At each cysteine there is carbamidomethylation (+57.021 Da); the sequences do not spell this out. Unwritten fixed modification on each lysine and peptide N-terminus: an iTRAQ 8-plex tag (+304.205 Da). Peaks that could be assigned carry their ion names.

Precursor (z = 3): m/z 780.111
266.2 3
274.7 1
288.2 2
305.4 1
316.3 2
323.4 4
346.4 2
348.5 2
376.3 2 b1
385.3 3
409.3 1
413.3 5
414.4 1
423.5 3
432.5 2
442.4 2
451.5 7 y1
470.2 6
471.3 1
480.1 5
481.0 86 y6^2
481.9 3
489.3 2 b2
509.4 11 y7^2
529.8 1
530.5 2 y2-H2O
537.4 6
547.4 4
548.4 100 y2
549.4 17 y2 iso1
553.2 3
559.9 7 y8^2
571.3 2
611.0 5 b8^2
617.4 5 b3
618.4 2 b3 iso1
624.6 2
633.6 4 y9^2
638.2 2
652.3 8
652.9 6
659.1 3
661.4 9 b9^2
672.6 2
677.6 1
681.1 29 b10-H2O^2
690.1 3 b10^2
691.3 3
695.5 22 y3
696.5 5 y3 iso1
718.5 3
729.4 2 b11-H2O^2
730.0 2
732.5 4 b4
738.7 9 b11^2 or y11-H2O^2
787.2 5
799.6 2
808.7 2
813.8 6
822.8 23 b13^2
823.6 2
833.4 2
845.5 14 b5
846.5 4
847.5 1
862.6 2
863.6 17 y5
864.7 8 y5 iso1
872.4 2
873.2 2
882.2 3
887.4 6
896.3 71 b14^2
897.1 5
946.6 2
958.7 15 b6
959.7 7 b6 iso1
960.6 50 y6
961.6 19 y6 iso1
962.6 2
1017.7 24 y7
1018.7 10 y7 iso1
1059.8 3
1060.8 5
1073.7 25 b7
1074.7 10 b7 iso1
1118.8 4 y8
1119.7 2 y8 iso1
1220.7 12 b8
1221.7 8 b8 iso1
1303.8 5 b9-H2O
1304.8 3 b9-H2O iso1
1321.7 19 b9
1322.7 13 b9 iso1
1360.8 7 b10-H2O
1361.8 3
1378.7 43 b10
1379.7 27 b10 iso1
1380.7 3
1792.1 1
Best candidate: ALQDILDFTGPPAFPK
Chance of being right: 0.99
Runners-up: none in contention
Modified residues: only the fixed ones | Calculated monoisotopic mass: 2337.3194 Da | Matched intensity: 83% | Cleavages seen: 14 of 15 | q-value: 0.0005 | Source protein: MAP7 domain-containing protein 2 (Map7d2, D4A4L4)

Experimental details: Species: Rattus rattus. Digestion: trypsin. Instrument and fragmentation method: LTQ Orbitrap Velos, CID. Fragment tolerance: 0.5 m/z.